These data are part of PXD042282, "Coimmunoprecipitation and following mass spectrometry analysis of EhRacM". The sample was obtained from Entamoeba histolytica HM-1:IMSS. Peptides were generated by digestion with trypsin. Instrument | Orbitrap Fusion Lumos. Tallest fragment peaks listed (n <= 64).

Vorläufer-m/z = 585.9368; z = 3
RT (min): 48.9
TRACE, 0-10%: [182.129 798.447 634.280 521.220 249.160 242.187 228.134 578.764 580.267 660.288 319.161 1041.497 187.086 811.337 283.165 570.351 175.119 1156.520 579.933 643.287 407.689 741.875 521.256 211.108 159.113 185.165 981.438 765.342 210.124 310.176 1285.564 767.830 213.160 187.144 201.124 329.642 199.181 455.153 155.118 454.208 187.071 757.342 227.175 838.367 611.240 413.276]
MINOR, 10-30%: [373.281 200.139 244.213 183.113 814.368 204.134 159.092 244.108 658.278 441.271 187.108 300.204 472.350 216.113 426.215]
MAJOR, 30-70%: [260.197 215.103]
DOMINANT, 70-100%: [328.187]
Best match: QVGWEDGGIGVHSDDGK (99%)
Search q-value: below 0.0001; Precursor neutral mass: 1754.789 Da
Marked peaks: 159.092 [Imm-W] | 187.108 [y2-NH3] | 200.139 [a2] | 204.134 [y2] | 210.124 [b2-H2O] | 211.108 [b2-NH3] | 228.134 [b2] | 319.161 [y3] | 329.642 [y6++] | 407.689 [y8++] | 454.208 [b4-NH3] | 455.153 [HSDD internal] | 521.220 [y5] | 521.256 [y11++] | 578.764 [y12++] | 579.933 [precursor-H2O+++] | 580.267 [precursor-H2O+++ isotope] | 634.280 [y13-H2O++] | 643.287 [y13++] | 658.278 [y6] | 757.342 [y7] | 767.830 [b15-H2O++] | 811.337 [b8-H2O] | 814.368 [y8] | 981.438 [b10-H2O] | 1041.497 [y11] | 1156.520 [y12] | 1285.564 [y13]